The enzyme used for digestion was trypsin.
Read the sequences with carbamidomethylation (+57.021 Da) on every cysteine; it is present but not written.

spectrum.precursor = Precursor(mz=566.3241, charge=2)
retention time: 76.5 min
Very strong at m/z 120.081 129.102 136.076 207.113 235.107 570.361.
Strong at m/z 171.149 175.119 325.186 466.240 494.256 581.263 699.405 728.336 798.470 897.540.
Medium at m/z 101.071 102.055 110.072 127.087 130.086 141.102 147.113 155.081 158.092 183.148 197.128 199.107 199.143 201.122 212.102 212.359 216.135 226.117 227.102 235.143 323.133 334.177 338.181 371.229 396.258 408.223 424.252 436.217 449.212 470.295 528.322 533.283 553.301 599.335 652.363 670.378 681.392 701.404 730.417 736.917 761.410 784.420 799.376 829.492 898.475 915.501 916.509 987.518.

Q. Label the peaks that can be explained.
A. y1 at 147.113 | y5 at 570.361 | y6 at 699.405 | y7 at 798.470 | y8 at 897.540 | b2 at 235.107 | b3 at 334.177 | y1-H2O at 129.102 | y1-NH3 at 130.086 | y6-H2O at 681.392 | a2 at 207.113 | internal VV-CO at 171.149 | internal EP-CO at 199.107 | internal VV at 199.143 | internal PN at 212.102 | internal EP at 227.102 | internal PNL at 325.186 | internal PNLV at 424.252 | Imm-E at 102.055 | Imm-Y at 136.076

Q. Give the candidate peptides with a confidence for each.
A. {"AYVVEPNLVK": "99%"}
Probably co-isolated: GPAPLGTFQVTTPQRK (3+, m/z 566.65): b2 at 155.081 | b3 at 226.117 | y4 at 528.322 | y6 at 730.417 | y7 at 829.492